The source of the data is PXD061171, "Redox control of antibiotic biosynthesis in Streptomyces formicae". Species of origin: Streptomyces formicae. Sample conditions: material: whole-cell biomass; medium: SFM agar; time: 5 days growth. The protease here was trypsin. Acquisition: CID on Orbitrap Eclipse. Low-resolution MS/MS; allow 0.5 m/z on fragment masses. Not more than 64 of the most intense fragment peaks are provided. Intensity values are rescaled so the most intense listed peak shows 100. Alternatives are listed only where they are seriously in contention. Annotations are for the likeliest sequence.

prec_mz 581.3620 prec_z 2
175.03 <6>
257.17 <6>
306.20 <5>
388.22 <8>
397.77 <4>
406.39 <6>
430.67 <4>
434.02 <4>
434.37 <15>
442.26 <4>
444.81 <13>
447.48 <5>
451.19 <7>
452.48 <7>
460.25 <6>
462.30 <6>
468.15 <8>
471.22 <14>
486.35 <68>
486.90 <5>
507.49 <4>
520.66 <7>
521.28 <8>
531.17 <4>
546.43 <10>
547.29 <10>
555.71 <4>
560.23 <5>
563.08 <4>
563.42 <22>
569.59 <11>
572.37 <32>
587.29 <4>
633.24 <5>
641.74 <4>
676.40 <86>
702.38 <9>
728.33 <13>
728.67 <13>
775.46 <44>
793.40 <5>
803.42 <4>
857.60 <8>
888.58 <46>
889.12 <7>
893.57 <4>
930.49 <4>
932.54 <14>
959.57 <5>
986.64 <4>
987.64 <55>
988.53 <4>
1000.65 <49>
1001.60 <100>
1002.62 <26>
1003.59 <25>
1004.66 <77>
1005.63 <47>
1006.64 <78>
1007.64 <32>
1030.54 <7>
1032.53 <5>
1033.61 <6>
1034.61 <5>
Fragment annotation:
| m/z | ion |
|---|---|
| 175.03 | y1 |
| 257.17 | y2-NH3 |
| 406.39 | a1 |
| 434.37 | b1 |
| 486.35 | y4 |
| 547.29 | b2 |
| 572.37 | prec-H2O++ |
| 676.40 | b3 |
| 728.67 | y6 |
| 775.46 | b4 |
| 888.58 | b5 |
| 959.57 | a6 |
| 987.64 | b6 |
| 988.53 | b6 isotope |
Best hit: (tmtpro)-ELEVLVR
Probability correct: 0.99
Chemical formula: C46[13C]7H93N11[15N]2O15
Mass error: +0.4 ppm
Explained intensity: 35%
Bonds covered: 6 of 6
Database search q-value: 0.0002
Observed mass: 1160.709 Da
Stretches of unproven order: none